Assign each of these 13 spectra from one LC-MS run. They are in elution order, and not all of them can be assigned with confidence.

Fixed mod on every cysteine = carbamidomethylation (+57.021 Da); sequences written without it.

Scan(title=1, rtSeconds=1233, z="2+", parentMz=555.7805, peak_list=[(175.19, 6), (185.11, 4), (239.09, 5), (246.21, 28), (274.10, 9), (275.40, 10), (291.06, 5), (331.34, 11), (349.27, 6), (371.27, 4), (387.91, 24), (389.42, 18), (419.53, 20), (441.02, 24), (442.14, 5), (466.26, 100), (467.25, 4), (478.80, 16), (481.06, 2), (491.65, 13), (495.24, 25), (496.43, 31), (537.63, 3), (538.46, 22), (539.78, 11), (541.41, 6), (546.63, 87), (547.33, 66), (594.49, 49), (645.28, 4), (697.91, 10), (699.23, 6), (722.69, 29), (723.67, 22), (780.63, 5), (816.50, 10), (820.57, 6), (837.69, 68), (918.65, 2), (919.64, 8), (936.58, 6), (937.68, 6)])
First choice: CIDQKPGHR 90%
Mods: only the fixed ones
Monoisotopic mass: 1109.5400 Da
Labelled peaks: 175.19 y1; 246.21 a2; 274.10 b2; 371.27 b3-H2O; 389.42 b3; 419.53 y7(2+); 466.26 y4; 467.25 y4 13C; 546.63 precursor-H2O(2+); 594.49 y5; 645.28 b5; 722.69 y6; 820.57 y7-NH3; 837.69 y7; 918.65 b8-H2O; 919.64 b8-NH3; 936.58 b8

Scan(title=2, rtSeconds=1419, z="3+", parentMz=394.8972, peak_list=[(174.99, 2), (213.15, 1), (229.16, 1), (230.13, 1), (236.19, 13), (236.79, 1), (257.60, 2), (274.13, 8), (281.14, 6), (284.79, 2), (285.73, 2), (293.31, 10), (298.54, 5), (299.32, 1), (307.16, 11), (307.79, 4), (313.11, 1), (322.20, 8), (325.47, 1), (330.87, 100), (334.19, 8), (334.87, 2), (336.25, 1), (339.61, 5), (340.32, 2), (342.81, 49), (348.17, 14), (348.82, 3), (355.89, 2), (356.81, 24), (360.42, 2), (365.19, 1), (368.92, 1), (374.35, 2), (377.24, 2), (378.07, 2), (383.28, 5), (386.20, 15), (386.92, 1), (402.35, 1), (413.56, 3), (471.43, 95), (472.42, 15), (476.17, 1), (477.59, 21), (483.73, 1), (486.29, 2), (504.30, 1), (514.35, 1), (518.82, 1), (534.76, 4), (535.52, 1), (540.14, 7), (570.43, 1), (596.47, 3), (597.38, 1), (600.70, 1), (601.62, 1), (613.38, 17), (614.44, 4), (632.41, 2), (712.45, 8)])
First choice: NDQRVVPARK 98%
Mods: none
Monoisotopic mass: 1181.6629 Da
Labelled peaks: 236.19 y4(2+); 307.16 b5(2+); 348.17 b6-H2O(2+) or b6-NH3(2+); 356.81 b6(2+); 413.56 y7(2+); 471.43 y4; 472.42 y4 13C; 477.59 y8(2+); 534.76 y9(2+); 613.38 b5; 614.44 b5 13C; 712.45 b6

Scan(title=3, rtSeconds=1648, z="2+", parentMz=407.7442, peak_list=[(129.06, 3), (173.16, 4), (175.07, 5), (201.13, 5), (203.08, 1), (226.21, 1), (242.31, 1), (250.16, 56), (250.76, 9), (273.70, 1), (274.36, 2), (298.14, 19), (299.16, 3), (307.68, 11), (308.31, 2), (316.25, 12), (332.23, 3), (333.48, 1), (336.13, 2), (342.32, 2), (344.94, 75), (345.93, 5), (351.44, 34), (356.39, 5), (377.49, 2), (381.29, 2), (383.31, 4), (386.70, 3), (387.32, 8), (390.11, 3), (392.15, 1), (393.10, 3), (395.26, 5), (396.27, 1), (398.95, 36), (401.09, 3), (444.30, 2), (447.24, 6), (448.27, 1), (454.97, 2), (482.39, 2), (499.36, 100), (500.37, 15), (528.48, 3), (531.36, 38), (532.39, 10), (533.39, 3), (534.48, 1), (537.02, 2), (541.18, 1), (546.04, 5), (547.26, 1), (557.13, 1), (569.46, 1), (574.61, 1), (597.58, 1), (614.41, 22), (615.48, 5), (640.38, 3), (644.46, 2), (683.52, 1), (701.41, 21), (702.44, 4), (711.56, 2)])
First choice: ISDPKVR 75%
Labelled peaks: 173.16 a2; 175.07 y1; 201.13 b2; 250.16 y4(2+); 298.14 b3-H2O; 307.68 y5(2+); 316.25 b3; 351.44 y6(2+); 395.26 b4-H2O; 396.27 b4-H2O 13C; 398.95 precursor-H2O(2+); 482.39 y4-NH3; 499.36 y4; 500.37 y4 13C; 614.41 y5; 615.48 y5 13C; 640.38 b6; 701.41 y6; 702.44 y6 13C

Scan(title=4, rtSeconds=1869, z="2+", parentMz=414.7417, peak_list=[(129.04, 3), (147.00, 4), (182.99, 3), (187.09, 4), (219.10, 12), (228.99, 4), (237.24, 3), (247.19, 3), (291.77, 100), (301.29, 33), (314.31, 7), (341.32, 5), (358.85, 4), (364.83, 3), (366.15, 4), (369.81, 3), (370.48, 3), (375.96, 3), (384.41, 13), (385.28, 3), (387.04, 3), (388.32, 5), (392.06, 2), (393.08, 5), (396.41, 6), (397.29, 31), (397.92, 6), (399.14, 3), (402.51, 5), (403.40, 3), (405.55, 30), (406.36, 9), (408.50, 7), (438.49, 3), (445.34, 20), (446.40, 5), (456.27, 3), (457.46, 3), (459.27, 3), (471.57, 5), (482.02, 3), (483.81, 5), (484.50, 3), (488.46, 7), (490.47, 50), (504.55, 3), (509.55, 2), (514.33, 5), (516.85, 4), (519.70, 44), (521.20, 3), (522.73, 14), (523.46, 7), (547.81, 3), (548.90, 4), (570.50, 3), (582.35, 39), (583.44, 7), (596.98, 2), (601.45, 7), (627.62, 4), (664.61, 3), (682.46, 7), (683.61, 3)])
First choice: FVHGQIK 30%
Labelled peaks: 219.10 a2; 247.19 b2; 291.77 y5(2+); 384.41 b3; 385.28 b3 13C; 388.32 y3; 405.55 precursor-H2O(2+); 445.34 y4; 446.40 y4 13C; 582.35 y5; 583.44 y5 13C; 682.46 b6; 683.61 b6 13C

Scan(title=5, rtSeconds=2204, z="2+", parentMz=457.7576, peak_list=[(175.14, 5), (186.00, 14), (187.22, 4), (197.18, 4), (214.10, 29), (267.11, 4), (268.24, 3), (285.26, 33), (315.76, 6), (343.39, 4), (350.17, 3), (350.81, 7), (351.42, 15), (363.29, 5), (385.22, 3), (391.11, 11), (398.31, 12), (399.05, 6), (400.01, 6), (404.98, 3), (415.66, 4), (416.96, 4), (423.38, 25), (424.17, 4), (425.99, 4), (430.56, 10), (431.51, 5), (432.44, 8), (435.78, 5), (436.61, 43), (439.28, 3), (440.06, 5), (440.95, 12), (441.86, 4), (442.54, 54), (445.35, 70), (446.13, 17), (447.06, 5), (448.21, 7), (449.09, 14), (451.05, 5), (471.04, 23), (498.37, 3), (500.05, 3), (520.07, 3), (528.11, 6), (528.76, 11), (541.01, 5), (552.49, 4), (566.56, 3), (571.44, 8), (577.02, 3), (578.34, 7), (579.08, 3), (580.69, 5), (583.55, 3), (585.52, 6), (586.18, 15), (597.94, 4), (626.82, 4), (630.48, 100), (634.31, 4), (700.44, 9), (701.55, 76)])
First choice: NVAPGISRT 55%; NVAPGLSRT 20%
The I/L forms fit the peaks equally well.
Labelled peaks, assuming the first: 197.18 b2-NH3; 214.10 b2; 285.26 b3; 351.42 y7(2+); 363.29 y3; 398.31 b8(2+); 439.28 b5; 449.09 precursor-H2O(2+); 552.49 b6; 630.48 y6; 701.55 y7

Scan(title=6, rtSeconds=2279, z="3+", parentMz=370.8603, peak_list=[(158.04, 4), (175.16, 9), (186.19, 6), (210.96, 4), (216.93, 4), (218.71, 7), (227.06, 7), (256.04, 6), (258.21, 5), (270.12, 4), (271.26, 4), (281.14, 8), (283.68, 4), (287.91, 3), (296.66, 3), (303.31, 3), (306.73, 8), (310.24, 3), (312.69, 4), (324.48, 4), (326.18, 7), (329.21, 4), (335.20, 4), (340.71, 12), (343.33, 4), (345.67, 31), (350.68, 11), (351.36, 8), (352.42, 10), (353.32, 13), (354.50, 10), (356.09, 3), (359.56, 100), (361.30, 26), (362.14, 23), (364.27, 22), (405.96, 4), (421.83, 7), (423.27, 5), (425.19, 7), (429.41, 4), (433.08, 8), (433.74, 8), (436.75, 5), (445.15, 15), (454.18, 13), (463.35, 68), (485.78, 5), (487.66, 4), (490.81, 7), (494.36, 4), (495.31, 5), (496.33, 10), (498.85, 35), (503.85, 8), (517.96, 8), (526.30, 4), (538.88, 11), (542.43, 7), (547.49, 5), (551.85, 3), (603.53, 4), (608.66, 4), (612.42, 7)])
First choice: unknown

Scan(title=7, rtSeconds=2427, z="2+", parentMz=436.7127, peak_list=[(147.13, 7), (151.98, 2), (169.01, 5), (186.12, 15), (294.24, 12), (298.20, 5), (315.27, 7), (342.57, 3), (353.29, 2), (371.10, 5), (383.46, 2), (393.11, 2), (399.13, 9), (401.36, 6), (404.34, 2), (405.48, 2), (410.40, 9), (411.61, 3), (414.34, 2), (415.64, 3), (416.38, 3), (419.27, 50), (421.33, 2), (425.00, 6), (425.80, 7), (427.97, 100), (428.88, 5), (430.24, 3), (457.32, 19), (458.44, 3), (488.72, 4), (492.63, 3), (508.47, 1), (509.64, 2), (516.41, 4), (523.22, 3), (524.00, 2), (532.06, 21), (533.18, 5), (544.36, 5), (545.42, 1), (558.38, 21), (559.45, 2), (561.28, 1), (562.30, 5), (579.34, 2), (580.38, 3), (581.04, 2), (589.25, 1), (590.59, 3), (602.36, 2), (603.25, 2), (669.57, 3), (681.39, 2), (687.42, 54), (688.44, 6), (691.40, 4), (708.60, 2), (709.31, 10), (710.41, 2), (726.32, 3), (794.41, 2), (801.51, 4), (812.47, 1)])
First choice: ANETYFK 90%
Mods: none
Monoisotopic mass: 871.4076 Da
Labelled peaks: 147.13 y1; 186.12 b2; 294.24 y2; 298.20 b3-NH3; 315.27 b3; 399.13 b4-NH3; 416.38 b4; 427.97 precursor-H2O(2+); 457.32 y3; 458.44 y3 13C; 558.38 y4; 559.45 y4 13C; 562.30 b5-NH3; 579.34 b5; 687.42 y5; 688.44 y5 13C; 709.31 b6-NH3; 710.41 b6-NH3 13C; 726.32 b6; 801.51 y6

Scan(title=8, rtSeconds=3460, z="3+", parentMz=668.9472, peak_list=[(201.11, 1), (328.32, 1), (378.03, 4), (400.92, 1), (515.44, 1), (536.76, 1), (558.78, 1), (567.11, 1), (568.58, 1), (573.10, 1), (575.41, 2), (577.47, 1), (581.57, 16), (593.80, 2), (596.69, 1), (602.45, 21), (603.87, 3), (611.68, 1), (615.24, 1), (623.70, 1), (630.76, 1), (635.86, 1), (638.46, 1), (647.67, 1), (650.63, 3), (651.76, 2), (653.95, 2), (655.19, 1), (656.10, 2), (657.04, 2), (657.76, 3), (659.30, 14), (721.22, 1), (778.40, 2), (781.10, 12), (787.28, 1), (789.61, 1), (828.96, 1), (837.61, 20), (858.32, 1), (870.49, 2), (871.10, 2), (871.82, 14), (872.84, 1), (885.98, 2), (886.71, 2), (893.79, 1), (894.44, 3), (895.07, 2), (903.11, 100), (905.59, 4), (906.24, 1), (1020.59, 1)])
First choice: no peptide assigned

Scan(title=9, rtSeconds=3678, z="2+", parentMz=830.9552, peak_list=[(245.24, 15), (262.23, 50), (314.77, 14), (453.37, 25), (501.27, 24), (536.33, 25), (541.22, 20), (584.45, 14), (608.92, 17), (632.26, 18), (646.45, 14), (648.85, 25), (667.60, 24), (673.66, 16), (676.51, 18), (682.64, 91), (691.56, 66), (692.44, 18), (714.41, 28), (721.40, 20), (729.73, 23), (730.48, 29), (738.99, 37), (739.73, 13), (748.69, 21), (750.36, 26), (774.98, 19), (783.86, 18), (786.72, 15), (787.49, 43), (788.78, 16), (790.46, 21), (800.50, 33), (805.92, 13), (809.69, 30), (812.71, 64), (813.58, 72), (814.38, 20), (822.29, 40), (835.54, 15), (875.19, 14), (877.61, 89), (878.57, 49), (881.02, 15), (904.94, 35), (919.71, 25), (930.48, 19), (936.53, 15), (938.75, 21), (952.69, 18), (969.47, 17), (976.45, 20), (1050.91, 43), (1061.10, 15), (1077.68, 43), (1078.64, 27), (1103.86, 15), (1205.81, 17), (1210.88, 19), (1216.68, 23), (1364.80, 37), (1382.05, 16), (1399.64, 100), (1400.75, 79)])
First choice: IALGTQTVSVWKDSR 98%
Mods: none
Monoisotopic mass: 1659.8944 Da
From protein: D-xylose-binding periplasmic protein (xylF, A0A8G2IXZ0)
Labelled peaks: 245.24 y2-NH3; 262.23 y2; 584.45 b6; 667.60 b7-H2O; 682.64 y12(2+); 691.56 y5; 692.44 y5 13C; 738.99 y13(2+); 790.46 y6; 822.29 precursor-H2O(2+); 877.61 y7; 878.57 y7 13C; 952.69 b10-H2O; 976.45 y8; 1077.68 y9; 1078.64 y9 13C; 1205.81 y10; 1399.64 b13; 1400.75 b13 13C

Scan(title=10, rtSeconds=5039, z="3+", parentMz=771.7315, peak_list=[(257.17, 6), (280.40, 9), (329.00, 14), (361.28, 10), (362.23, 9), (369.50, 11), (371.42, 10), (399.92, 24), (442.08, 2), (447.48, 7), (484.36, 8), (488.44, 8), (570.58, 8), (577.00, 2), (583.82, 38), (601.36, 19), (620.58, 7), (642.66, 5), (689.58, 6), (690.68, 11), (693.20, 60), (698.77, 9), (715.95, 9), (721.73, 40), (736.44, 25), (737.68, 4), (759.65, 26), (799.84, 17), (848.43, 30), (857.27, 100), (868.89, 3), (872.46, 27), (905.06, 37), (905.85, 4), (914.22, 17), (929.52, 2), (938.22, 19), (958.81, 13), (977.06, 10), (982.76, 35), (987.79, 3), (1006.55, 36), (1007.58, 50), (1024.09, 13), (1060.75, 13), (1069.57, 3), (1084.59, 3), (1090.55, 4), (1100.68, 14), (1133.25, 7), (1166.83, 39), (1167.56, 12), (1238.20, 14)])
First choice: IGMWLDGVGFAPPIENPEKSR 90%
Mods: none
Monoisotopic mass: 2312.1623 Da
Labelled peaks: 488.44 b4; 583.82 y10(2+); 601.36 b5; 693.20 y12(2+); 721.73 y13(2+); 799.84 y15(2+); 857.27 y16(2+); 872.46 b8; 929.52 b9; 1006.55 y18(2+); 1069.57 y9; 1100.68 y20(2+); 1166.83 y10

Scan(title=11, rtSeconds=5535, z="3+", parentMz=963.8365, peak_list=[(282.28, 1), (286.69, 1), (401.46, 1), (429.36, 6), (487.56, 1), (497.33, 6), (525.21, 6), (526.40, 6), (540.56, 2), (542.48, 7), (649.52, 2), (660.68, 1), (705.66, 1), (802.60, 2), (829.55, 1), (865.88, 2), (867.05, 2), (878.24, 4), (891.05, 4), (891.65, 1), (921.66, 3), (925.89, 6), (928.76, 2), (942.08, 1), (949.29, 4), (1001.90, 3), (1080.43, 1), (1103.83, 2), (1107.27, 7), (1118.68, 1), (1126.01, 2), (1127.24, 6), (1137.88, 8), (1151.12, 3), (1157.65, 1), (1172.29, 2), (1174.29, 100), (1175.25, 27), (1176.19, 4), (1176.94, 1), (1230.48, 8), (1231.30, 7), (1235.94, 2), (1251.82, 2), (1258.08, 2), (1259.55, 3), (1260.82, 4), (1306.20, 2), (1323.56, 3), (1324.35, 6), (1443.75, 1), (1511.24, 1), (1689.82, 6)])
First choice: unassigned

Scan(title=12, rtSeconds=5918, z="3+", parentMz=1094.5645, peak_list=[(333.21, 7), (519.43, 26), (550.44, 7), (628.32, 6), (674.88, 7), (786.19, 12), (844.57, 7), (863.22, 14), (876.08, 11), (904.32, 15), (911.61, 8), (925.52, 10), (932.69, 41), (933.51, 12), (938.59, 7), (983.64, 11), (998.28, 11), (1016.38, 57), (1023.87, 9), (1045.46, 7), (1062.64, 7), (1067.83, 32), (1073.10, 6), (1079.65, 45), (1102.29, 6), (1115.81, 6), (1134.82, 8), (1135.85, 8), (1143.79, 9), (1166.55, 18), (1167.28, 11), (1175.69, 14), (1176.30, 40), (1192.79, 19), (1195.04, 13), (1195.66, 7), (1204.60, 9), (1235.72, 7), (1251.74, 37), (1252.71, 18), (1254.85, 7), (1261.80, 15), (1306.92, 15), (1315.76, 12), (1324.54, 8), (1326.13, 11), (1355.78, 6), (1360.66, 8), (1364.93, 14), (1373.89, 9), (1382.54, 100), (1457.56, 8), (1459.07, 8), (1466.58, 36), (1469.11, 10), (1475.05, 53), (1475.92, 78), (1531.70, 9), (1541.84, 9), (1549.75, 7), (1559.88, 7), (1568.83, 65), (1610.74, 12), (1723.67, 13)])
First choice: FASGAEATQKM[Oxidation]LPPILETTSLFGNELWWK 99%
Mods: oxidation on M11
Monoisotopic mass: 3280.6478 Da
Labelled peaks: 333.21 y2; 519.43 y3; 674.88 b13(2+); 932.69 y7; 933.51 y7 13C; 1016.38 y17(2+); 1062.64 y8-NH3; 1079.65 y8; 1102.29 b21(2+); 1175.69 b22(2+) or y9-NH3; 1192.79 y9; 1204.60 b23(2+); 1251.74 b12; 1252.71 b12 13C; 1315.76 y22-H2O(2+); 1326.13 b25(2+); 1360.66 y23(2+); 1382.54 b26(2+); 1466.58 b27-H2O(2+); 1475.05 b27(2+); 1541.84 b15-NH3; 1610.74 y13

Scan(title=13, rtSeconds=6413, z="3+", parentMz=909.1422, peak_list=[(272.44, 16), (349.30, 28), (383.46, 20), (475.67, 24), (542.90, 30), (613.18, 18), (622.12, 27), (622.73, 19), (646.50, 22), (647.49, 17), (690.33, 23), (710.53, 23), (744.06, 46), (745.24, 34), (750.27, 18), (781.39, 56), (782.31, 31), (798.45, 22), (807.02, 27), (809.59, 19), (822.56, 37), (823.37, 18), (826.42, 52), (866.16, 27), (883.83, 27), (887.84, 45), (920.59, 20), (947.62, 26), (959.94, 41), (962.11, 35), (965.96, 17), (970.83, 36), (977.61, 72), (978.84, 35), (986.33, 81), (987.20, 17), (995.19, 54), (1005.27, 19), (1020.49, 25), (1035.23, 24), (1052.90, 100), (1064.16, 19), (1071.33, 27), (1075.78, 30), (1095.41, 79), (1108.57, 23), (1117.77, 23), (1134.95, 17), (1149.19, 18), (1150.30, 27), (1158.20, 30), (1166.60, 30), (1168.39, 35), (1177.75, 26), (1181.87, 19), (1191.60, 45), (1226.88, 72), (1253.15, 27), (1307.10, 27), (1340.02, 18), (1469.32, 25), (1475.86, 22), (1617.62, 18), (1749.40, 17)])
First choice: TGTAGYIATFPIPEVVMGINAFEAGAK 90%
Mods: none
Monoisotopic mass: 2724.3833 Da
Labelled peaks: 622.12 y6; 710.53 b14(2+); 809.59 b16(2+); 866.16 b17-H2O(2+); 920.59 y9; 959.94 b19(2+); 977.61 y10; 1052.90 b21(2+); 1108.57 y11; 1181.87 b23-H2O(2+)

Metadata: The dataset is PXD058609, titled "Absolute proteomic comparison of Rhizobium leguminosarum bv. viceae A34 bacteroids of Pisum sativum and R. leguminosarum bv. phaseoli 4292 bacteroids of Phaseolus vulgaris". Bacteroid proteomes of near isogenic Rhizobium leguminosarum strains were compared between pea nodules (bv. viciae A34) and common bean nodules (bv. phaseoli 4292). Absolute protein abundance was measured with a Hi3 spike-in standard, using three biological replicates each run three times. Bacteroids purified from nodules, proteins acetone-precipitated, reduced, alkylated, digested with trypsin/Lys-C, spiked with Hi3 Phos B standard; nanoACQUITY UPLC 100 min gradient, LTQ-Orbitrap. Sample details: material: root nodule bacteroids. The protein sample was treated with trypsin for digestion. Fragment spectra were generated by CID and measured on LTQ Orbitrap. Fragment tolerance: 0.5 m/z.